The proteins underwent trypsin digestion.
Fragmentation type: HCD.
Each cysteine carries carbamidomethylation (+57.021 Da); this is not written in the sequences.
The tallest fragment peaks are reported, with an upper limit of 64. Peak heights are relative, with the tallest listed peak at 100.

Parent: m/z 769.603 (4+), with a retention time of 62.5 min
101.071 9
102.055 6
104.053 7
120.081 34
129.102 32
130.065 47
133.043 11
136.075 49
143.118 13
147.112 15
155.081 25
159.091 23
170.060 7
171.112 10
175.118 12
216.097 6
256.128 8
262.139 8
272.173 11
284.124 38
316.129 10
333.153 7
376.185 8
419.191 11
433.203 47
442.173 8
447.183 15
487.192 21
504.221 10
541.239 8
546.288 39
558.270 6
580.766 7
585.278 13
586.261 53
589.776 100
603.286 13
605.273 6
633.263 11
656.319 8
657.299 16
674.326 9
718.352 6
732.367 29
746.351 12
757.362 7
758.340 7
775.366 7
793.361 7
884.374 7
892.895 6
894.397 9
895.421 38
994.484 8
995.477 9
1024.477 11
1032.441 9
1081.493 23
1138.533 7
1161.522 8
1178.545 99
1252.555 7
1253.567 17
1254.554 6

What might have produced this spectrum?
#1 QGFGNVATNTDGKNYCGLPGEYWLGNDK: secure

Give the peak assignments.
101.071 a1, 102.055 imm E, 120.081 imm F, 129.102 y1-H2O, 133.043 imm C(cam), 136.075 imm Y, 143.118 int. VA-CO, 147.112 y1, 155.081 int. PG, 159.091 imm W, 171.112 int. VA, 216.097 int. TN, 262.139 y2, 284.124 int. PGE, 316.129 b3-NH3, 333.153 b3, 376.185 y3, 433.203 y4, 447.183 int. PGEY, 487.192 b5-NH3, 504.221 b5, 546.288 y5, 580.766 y10-H2O²⁺, 585.278 b6-H2O, 586.261 b6-NH3, 589.776 y10²⁺, 603.286 b6, 633.263 int. PGEYW, 656.319 b7-H2O, 657.299 b7-NH3, 674.326 b7, 732.367 y6, 746.351 int. PGEYWL, 757.362 b8-H2O, 758.340 b8-NH3, 775.366 b8, 884.374 b17-NH3²⁺, 892.895 b17²⁺, 895.421 y7, 1024.477 y8, 1081.493 y9, 1161.522 y10-NH3, 1178.545 y10

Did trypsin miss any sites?
1 missed, following K13.

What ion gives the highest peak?
mz=589.776; ion=y10²⁺; description=the last 10 residues (PGEYWLGNDK), charge 2+